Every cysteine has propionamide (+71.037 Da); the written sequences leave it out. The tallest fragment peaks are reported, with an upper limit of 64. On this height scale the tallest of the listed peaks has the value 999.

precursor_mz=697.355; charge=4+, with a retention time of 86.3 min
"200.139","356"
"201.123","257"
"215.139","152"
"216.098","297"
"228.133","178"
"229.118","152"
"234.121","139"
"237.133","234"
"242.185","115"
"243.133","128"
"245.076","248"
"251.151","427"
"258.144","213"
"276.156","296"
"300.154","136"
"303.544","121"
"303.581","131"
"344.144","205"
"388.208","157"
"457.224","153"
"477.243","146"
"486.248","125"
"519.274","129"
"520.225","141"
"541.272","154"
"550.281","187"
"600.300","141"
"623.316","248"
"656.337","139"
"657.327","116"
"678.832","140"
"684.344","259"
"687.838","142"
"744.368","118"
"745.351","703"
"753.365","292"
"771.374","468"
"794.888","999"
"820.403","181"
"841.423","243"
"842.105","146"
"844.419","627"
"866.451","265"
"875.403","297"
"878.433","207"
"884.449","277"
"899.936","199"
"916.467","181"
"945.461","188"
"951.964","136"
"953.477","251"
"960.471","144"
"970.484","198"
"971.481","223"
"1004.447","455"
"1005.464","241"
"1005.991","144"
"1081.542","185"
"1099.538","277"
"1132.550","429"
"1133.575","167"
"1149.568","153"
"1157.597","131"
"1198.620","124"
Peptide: NLTHFASLSQVVDELKENLQEDEK
How sure: 90%
Mods: none
Chemical formula: C120H192N32O44
Matched intensity: 70%
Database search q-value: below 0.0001
Precursor neutral mass: 2785.391 Da
Stretches of unproven order: N1-L2, T3-A6, N18-Q20, E21-D22, E23-K24
Fragment matches: a2 at 200.139, internal SL at 201.123, internal LT at 215.139, internal SQ at 216.098, b2 at 228.133, internal LK at 242.185, internal EL at 243.133, internal DE at 245.076, y2-H2O at 258.144, y2 at 276.156, internal VDE at 344.144, internal VDEL at 457.224, b9-H2O²⁺ at 477.243, b9²⁺ at 486.248, y4 at 520.225, b10-H2O²⁺ at 541.272, b10²⁺ at 550.281, y10²⁺ at 623.316, y11-H2O²⁺ at 678.832, b6 at 684.344, y11²⁺ at 687.838, y12²⁺ at 745.351, b7-H2O at 753.365, b7 at 771.374, y13²⁺ at 794.888, y14²⁺ at 844.419, b8-H2O at 866.451, y7 at 875.403, b8 at 884.449, y15-NH3²⁺ at 899.936, y16²⁺ at 951.964, b9-H2O at 953.477, b9 at 971.481, y8 at 1004.447, b10-H2O at 1081.542, b10 at 1099.538, y9 at 1132.550, b11 at 1198.620

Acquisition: Species sampled: Bos taurus. Experimental condition: strain: German Holstein; material: kidney cortex and medulla; medium: total mixed ration, 15% crude protein. Proteolysis: trypsin. Spectra from Q Exactive HF.